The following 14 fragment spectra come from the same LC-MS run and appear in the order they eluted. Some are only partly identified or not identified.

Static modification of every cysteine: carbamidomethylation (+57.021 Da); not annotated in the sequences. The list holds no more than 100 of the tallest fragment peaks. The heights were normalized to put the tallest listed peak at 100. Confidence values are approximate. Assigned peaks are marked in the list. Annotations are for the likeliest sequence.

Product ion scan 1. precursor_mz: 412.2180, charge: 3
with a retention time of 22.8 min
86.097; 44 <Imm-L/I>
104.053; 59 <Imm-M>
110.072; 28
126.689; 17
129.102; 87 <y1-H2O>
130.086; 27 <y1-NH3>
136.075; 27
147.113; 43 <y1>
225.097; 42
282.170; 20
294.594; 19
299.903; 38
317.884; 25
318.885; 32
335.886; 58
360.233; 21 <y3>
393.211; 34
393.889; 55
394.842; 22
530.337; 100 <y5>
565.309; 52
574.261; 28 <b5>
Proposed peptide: KMENAMGLGRK - strong, 90%

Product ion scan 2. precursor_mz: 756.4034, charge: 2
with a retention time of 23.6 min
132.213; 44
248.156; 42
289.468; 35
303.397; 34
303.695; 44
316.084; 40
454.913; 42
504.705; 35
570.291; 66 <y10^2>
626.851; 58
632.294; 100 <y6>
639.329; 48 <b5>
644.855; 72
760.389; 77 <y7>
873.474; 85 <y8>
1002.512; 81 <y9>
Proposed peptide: MKLHELKPSEGSR - strong, 90%

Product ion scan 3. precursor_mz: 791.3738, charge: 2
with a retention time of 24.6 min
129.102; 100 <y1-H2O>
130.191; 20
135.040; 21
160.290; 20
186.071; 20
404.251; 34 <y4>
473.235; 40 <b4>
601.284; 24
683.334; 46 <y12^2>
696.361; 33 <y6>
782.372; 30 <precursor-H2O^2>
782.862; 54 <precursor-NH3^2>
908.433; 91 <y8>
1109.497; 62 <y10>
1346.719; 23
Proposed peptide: TDKQSNPDYEGTVK - strong, 90%

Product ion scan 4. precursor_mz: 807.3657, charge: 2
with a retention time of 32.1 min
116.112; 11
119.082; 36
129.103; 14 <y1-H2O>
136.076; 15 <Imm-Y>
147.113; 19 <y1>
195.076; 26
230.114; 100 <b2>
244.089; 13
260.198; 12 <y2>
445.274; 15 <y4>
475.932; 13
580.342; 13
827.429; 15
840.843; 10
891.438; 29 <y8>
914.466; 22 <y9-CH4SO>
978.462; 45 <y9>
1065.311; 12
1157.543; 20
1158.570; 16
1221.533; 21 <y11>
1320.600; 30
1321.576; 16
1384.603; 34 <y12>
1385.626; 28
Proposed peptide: TQYNESGNM[Oxidation]QNALK - very strong, 99%

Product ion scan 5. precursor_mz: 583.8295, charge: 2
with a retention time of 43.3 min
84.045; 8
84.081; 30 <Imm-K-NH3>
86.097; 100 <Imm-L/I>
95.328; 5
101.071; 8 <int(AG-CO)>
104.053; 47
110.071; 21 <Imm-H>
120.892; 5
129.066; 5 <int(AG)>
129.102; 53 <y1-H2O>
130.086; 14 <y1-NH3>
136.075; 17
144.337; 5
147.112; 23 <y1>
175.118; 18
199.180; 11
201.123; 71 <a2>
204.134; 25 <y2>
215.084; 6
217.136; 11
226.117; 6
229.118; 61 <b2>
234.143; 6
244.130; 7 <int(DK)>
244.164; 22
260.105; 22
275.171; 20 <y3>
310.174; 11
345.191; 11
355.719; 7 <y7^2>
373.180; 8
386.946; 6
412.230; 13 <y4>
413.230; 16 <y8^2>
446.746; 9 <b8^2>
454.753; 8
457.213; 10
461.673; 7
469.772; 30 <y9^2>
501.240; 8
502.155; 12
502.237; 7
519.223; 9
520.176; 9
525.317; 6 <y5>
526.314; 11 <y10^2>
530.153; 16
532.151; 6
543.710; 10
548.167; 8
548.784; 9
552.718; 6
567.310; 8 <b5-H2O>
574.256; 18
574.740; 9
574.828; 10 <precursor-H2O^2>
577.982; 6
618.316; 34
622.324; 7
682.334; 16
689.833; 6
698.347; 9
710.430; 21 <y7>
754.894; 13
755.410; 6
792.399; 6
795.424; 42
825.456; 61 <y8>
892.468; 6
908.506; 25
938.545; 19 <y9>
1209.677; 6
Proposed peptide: DLIDKGLHAGK - very strong, 99%

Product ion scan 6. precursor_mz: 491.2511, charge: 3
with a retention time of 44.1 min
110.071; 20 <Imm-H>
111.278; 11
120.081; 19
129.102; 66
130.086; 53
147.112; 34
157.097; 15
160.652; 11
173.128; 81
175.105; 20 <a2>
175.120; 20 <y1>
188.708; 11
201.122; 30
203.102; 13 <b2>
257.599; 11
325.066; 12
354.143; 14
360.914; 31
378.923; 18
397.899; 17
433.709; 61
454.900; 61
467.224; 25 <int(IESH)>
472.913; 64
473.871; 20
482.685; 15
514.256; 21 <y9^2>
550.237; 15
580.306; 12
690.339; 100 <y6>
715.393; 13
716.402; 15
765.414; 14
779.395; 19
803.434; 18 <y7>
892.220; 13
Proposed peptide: TTIESHLPTTSER - strong, 90%

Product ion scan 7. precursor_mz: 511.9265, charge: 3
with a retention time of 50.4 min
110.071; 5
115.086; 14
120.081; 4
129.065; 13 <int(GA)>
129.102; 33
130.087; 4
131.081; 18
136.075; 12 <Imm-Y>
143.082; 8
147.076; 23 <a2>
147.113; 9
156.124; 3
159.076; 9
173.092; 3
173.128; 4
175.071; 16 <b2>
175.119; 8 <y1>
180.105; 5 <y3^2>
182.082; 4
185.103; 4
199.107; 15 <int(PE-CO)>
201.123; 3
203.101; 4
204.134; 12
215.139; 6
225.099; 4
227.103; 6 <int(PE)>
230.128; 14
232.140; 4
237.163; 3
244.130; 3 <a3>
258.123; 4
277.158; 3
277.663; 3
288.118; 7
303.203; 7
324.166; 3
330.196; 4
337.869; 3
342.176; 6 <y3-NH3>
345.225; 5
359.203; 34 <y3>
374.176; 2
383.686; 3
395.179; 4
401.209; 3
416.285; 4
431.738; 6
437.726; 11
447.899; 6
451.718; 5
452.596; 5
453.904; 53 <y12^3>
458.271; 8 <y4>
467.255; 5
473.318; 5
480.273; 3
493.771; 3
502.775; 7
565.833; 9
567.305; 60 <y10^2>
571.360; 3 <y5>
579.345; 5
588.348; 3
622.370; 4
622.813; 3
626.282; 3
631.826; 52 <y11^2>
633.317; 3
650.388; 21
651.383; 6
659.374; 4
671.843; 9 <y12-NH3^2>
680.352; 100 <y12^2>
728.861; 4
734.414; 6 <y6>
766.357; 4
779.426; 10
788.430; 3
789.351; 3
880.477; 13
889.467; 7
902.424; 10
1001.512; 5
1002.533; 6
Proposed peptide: SSPEGARDYLVPSR - very strong, 99%
Probably co-isolated: SAEIKLTEADKLGR (3+, m/z 510.95): 159.076: b2, 232.140: y2, 288.118: b3, 345.225: y3, 473.318: y4, 588.348: y5, 889.467: y8

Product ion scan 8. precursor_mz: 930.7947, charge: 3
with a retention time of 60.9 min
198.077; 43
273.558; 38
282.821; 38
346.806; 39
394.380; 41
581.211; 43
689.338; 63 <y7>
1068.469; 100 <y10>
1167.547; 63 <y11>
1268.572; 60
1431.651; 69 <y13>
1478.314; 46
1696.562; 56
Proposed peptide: GATGKIDSAEKTTVYTVDYTPTTGGEK - weak, 60%

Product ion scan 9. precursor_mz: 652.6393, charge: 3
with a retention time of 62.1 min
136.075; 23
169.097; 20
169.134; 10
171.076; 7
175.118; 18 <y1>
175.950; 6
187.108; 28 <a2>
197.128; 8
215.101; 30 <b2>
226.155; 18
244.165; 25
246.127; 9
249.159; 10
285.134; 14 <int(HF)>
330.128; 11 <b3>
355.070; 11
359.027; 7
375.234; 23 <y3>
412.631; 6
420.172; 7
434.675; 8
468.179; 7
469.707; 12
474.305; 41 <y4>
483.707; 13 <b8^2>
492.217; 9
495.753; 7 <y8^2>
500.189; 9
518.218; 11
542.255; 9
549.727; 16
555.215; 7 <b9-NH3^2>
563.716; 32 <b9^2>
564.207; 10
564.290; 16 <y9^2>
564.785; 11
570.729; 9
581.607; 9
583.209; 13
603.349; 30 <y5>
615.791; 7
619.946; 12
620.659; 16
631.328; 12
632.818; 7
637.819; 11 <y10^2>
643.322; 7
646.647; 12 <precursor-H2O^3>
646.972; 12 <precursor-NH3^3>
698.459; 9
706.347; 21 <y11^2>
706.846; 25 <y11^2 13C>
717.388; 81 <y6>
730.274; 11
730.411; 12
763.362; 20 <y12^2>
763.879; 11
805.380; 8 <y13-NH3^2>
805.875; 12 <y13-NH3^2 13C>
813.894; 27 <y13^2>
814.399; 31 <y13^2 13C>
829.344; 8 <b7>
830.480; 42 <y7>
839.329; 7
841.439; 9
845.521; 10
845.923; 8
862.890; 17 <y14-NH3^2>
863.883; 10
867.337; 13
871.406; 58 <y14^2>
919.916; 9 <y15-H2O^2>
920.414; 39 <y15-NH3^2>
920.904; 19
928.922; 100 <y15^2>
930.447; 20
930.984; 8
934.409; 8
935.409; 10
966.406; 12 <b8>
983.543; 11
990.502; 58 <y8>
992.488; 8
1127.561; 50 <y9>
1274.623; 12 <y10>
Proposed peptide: VDDTNHFHCLNEVSIR - very strong, 99%

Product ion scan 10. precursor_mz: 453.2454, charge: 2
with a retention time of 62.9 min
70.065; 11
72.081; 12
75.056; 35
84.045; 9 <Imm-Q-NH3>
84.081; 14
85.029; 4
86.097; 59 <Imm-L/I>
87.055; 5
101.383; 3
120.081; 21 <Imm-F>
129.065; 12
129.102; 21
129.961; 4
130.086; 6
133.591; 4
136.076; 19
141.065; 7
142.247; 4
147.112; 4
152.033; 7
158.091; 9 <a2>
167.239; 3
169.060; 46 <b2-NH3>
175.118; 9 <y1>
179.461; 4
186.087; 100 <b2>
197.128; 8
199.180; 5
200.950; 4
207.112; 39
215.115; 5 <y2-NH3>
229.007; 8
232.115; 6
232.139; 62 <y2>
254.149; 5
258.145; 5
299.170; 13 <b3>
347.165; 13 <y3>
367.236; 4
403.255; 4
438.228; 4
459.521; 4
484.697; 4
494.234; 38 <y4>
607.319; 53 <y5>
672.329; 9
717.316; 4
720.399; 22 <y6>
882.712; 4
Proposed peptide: GQILFDGR - very strong, 99%

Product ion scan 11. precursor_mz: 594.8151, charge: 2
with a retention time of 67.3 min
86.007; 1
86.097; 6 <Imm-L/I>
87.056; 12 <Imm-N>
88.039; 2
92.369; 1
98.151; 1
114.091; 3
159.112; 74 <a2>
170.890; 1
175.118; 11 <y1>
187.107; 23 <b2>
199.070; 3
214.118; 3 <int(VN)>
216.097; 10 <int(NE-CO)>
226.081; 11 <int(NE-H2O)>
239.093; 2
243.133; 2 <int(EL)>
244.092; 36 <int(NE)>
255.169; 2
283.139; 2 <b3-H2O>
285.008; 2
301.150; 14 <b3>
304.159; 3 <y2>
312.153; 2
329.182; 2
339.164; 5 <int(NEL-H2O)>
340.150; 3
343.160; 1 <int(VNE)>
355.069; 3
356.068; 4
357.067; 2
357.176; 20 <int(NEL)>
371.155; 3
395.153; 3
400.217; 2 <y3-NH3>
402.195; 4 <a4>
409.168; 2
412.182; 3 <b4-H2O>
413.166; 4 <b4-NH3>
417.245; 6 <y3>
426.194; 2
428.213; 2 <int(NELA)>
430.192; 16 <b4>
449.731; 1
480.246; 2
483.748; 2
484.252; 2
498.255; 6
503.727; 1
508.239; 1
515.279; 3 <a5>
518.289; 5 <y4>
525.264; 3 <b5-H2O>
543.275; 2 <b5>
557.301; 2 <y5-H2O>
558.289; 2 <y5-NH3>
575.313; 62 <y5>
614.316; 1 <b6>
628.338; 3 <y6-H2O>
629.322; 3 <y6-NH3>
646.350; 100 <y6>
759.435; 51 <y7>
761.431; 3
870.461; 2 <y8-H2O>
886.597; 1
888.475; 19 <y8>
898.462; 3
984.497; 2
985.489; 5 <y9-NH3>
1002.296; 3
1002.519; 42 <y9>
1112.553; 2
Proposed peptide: SVNELAGTLER - very strong, 99%

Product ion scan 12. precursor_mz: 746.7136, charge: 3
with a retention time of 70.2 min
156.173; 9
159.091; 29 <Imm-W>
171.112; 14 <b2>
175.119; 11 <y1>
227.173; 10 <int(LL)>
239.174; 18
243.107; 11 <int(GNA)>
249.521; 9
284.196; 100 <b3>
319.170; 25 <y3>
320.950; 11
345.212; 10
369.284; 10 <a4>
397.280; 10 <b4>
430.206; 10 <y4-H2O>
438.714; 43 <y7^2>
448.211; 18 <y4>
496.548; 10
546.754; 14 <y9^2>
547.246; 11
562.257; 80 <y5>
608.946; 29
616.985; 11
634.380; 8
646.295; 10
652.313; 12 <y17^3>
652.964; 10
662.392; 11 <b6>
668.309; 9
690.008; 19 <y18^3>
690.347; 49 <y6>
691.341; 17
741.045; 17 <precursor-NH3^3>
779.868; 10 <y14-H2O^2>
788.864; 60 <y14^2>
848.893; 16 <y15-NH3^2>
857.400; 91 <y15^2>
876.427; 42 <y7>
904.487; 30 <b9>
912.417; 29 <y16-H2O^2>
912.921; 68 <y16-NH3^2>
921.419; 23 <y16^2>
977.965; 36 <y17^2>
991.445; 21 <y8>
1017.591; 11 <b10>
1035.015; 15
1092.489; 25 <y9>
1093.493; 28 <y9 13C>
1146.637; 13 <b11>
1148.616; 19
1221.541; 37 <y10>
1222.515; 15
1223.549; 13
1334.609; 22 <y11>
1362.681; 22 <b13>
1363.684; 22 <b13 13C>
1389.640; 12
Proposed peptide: GLLIQHGNAIETDWKNESGR - very strong, 99%

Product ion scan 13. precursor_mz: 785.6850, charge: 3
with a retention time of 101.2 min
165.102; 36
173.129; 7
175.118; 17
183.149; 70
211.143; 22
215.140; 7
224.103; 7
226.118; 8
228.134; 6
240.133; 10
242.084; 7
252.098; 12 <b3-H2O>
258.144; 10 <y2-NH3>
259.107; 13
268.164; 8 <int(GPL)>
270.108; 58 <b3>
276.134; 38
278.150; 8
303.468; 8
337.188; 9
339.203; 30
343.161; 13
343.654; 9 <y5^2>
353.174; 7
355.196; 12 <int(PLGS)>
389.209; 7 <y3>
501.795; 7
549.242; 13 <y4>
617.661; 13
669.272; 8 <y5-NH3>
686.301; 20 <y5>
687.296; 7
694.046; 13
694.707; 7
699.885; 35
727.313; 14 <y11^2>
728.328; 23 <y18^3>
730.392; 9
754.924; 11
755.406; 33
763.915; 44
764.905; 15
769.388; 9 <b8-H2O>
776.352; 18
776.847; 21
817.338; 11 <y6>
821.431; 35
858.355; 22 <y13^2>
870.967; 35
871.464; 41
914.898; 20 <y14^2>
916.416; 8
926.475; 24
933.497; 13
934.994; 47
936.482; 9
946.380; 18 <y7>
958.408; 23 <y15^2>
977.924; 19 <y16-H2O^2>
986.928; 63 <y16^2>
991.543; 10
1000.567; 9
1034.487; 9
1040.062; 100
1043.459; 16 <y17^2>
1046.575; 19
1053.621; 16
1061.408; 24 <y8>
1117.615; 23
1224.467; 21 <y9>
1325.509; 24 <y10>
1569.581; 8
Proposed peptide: DGPLGSLFDKTYDEMHCNQK - very strong, 99%

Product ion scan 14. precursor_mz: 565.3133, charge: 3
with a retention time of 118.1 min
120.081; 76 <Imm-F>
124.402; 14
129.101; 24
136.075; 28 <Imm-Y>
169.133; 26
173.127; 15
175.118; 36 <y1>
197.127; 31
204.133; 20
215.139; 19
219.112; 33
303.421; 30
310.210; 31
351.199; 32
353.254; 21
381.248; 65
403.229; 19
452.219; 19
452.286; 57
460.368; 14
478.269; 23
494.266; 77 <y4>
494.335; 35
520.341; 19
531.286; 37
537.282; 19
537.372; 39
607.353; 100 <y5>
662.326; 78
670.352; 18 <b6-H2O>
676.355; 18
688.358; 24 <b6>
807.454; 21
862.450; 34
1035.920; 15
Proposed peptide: QAILFDVSNVLGVYR - strong, 90%

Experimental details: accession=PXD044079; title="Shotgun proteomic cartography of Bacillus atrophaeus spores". The sample comes from Bacillus atrophaeus ATCC 9372. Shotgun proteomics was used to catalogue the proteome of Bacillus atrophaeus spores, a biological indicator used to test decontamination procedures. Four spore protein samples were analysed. Enzymatic digestion was performed using trypsin. Acquired on Q Exactive HF.